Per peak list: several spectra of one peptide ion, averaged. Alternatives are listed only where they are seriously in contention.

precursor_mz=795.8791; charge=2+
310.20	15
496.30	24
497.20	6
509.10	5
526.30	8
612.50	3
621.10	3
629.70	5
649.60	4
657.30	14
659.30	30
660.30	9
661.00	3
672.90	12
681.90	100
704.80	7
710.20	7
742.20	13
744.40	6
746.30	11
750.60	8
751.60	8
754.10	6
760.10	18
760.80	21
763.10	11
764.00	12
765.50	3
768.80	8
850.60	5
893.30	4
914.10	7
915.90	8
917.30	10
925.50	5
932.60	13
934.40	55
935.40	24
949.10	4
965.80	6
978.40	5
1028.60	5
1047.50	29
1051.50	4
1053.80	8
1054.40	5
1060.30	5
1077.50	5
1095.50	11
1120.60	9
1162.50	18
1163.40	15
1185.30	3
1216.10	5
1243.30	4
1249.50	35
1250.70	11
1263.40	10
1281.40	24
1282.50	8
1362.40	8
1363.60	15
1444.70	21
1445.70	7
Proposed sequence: VELSDLQM[Oxidation]YWYK - 99%
Modified residues: oxidation on M8
Theoretical neutral mass: 1589.7436 Da
Bonds covered: 10 of 11
Taxon: Schizosaccharomyces pombe
Residues the ladder does not order: Q7-M8
Ions assigned: 310.20 -> y2, 496.30 -> y3, 659.30 -> y4, 934.40 -> y6, 1047.50 -> y7, 1162.50 -> y8, 1249.50 -> y9, 681.90 -> y10^2, 746.30 -> y11^2, 657.30 -> b6, 1095.50 -> b9, 1444.70 -> b11, 917.30 -> y6-NH3, 672.90 -> y10-H2O^2, 526.30 -> b5-H2O, 1077.50 -> b9-H2O, 497.20 -> y3 isotope, 660.30 -> y4 isotope, 935.40 -> y6 isotope, 1163.40 -> y8 isotope, 1250.70 -> y9 isotope, 1445.70 -> b11 isotope

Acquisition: The sample was obtained from Schizosaccharomyces pombe. Fragmentation was done with CID. MS2 resolution: low (0.5 m/z tolerance).